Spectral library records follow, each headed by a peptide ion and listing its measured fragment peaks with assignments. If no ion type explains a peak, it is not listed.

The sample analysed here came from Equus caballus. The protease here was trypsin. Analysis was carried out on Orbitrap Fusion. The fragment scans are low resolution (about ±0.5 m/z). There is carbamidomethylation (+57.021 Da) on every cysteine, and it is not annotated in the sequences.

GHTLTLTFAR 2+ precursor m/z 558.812
m=195.1;h=35 (b2)
m=296.1;h=23 (b3)
m=494.3;h=39 (y4)
m=510.2;h=31 (b5)
m=549.9;h=999 (prec-H2O^2)
m=607.4;h=25 (y5)
m=708.4;h=26 (y6)
m=821.5;h=65 (y7)
m=822.4;h=21 (y7 isotope)
m=904.5;h=31 (y8-H2O)
m=905.5;h=16 (y8-H2O isotope)
m=922.5;h=77 (y8)
m=923.6;h=23 (y8 isotope)
Match confidence: 99%

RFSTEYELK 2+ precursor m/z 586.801
m=260.2;h=270 (y2)
m=552.3;h=176 (y4)
m=553.3;h=31 (y4 isotope)
m=577.6;h=160 (prec-H2O^2)
m=621.3;h=262 (b5)
m=622.4;h=51 (b5 isotope)
m=784.3;h=95 (b6)
m=785.5;h=49 (b6 isotope)
m=885.4;h=35 (a7)
m=913.4;h=999 (b7)
m=914.4;h=362 (b7 isotope)
m=1016.5;h=54 (y8)
m=1017.4;h=22 (y8 isotope)
m=1026.4;h=352 (b8)
m=1027.4;h=184 (b8 isotope)
Match confidence: 99%

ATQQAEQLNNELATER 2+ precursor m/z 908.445
m=304.2;h=75 (y2)
m=405.2;h=460 (y3)
m=406.2;h=50 (y3 isotope)
m=476.3;h=602 (y4)
m=477.2;h=117 (y4 isotope)
m=483.3;h=51 (b5-NH3)
m=589.3;h=308 (y5)
m=590.3;h=103 (y5 isotope)
m=629.3;h=177 (b6)
m=630.2;h=50 (b6 isotope)
m=718.3;h=182 (y6)
m=719.3;h=91 (y6 isotope)
m=739.4;h=104 (b7-H2O)
m=757.3;h=191 (b7)
m=822.5;h=293 (y14^2)
m=832.4;h=308 (y7)
m=833.4;h=136 (y7 isotope)
m=852.5;h=147 (b8-H2O)
m=870.5;h=505 (b8)
m=871.5;h=190 (b8 isotope)
m=899.6;h=999 (prec-H2O^2)
m=946.4;h=778 (y8)
m=947.4;h=287 (y8 isotope)
m=967.3;h=87 (b9-NH3)
m=984.4;h=146 (b9)
m=985.5;h=99 (b9 isotope)
m=1059.5;h=499 (y9)
m=1060.4;h=290 (y9 isotope)
m=1098.4;h=118 (b10)
m=1099.5;h=57 (b10 isotope)
m=1170.6;h=70 (y10-NH3)
m=1187.6;h=420 (y10)
m=1188.5;h=241 (y10 isotope)
m=1210.5;h=83 (b11-NH3)
m=1227.4;h=245 (b11)
m=1228.4;h=106 (b11 isotope)
m=1299.6;h=52 (y11-NH3)
m=1316.6;h=416 (y11)
m=1317.6;h=251 (y11 isotope)
m=1323.5;h=162 (b12-NH3)
m=1324.6;h=67 (b12-NH3 isotope)
m=1340.6;h=367 (b12)
m=1341.6;h=167 (b12 isotope)
m=1387.6;h=231 (y12)
m=1388.6;h=146 (y12 isotope)
m=1394.6;h=209 (b13-NH3)
m=1395.5;h=82 (b13-NH3 isotope)
m=1411.6;h=363 (b13)
m=1412.6;h=175 (b13 isotope)
m=1512.7;h=101 (b14)
m=1513.6;h=52 (b14 isotope)
m=1515.7;h=59 (y13)
m=1641.6;h=105 (b15)
m=1642.7;h=92 (b15 isotope)
Match confidence: 99%